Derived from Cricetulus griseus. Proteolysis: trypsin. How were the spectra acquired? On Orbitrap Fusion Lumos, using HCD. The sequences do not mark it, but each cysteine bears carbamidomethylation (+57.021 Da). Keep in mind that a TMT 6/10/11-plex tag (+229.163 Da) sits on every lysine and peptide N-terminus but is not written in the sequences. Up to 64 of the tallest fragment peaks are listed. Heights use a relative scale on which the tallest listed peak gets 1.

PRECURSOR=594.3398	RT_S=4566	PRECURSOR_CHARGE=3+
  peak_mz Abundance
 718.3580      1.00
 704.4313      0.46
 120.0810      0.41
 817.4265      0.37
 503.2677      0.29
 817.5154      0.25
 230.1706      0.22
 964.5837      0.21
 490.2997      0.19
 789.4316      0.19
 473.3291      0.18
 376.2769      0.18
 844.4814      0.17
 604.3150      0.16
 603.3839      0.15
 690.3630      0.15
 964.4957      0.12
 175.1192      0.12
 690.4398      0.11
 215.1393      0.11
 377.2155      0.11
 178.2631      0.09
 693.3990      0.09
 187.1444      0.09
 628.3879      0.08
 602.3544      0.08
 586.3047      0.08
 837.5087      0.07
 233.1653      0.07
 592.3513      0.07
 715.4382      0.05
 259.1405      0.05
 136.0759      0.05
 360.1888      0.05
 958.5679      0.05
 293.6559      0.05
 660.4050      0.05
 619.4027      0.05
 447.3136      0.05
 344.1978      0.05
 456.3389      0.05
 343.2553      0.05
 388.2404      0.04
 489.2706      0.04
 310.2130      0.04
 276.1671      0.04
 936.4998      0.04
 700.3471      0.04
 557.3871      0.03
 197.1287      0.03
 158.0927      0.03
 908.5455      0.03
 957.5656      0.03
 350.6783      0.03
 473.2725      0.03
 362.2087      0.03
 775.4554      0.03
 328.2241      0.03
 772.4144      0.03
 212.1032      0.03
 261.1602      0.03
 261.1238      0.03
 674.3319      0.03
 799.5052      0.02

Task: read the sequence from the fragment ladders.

Given a precursor m/z of 594.3398 and a charge of 3+, the neutral mass equals 1779.998 Da.

The y ladder begins at 19.018 (water plus a proton) and is read from the C-terminus:
y1 175.1192: +156.1014 = R
y2 276.1671: +101.0479 = T
y3 377.2155: +101.0484 = T
y4 490.2997: +113.0842 = L/I
y5 603.3839: +113.0842 = L/I
y6 704.4313: +101.0474 = T
y7 817.5154: +113.0841 = L/I
y8 964.5837: +147.0683 = F
The whole peptide (MH+) lies 816.42 above the last y ion, matching unidentified residues

Here is the b series, read from the N-terminus and starting from a proton (1.007):
b2 388.2404: +387.2331 = perhaps A + S, or G + T, after taking off the terminal +229.16 (order unknown)
b3 503.2677: +115.0273 = D
b4 604.3150: +101.0473 = T
b5 718.3580: +114.0430 = N
b6 817.4265: +99.0685 = V
b7 964.4957: +147.0692 = F

Together the steps give [387.2331 Da]DTNVFLTLLTTR, with each open stretch written as its mass. Any L could be I.

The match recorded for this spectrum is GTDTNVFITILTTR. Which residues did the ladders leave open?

The gap of 387.2331 is [TMT6plex]-GT, calculated 387.232.
Its calculated mass is 1779.993 Da, and the precursor gives 1779.998.

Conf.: high
Labelled peaks: {"120.0810": "imm F", "158.0927": "y1-NH3", "175.1192": "y1", "187.1444": "internal-IT-CO", "197.1287": "internal-IT-H2O", "215.1393": "internal-IT", "230.1706": "cleaved tag", "233.1653": "internal-FI-CO", "259.1405": "y2-NH3", "261.1602": "internal-FI", "276.1671": "y2", "310.2130": "internal-ITI-H2O", "328.2241": "internal-ITI", "344.1978": "internal-FIT-H2O", "360.1888": "y3-NH3", "362.2087": "internal-FIT", "377.2155": "y3", "388.2404": "b2", "473.2725": "y4-NH3", "490.2997": "y4", "503.2677": "b3", "586.3047": "b4-H2O", "603.3839": "y5", "604.3150": "b4", "690.3630": "a5", "700.3471": "b5-H2O", "704.4313": "y6", "718.3580": "b5", "789.4316": "a6", "799.5052": "y7-H2O", "817.4265": "b6", "817.5154": "y7", "936.4998": "a7", "964.4957": "b7", "964.5837": "y8"}